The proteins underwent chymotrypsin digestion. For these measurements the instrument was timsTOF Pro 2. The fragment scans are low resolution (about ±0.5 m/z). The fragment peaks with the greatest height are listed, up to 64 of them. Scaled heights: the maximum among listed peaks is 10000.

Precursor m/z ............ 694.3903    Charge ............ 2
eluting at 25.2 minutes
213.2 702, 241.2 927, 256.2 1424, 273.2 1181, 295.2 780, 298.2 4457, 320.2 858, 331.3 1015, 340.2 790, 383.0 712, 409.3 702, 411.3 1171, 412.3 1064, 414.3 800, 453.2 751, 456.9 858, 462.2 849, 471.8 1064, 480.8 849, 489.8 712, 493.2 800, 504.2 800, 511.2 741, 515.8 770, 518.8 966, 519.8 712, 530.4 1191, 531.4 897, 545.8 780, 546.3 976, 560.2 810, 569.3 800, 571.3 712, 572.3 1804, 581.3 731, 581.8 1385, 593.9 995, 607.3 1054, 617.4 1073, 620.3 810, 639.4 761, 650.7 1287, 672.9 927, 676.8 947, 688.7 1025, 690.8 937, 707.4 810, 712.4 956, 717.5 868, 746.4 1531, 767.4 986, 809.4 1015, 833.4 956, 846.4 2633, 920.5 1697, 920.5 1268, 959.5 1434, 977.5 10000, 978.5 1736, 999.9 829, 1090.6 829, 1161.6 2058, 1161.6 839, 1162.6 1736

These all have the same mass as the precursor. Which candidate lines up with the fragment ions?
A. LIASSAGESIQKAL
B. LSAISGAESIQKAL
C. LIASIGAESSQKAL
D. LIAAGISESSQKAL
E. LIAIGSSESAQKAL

Selected: E, LIAIGSSESAQKAL.

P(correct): 0.99
Assigned peaks: y10 977.5; b3 298.2; y12 1161.6; y10 isotope 978.5; y9 920.5; y7 746.4; y10-H2O 959.5; y5 530.4; b4 411.3; y6 617.4; y3 331.3; y8 833.4; y11 1090.6; y11(2+) 545.8; y12(2+) 581.3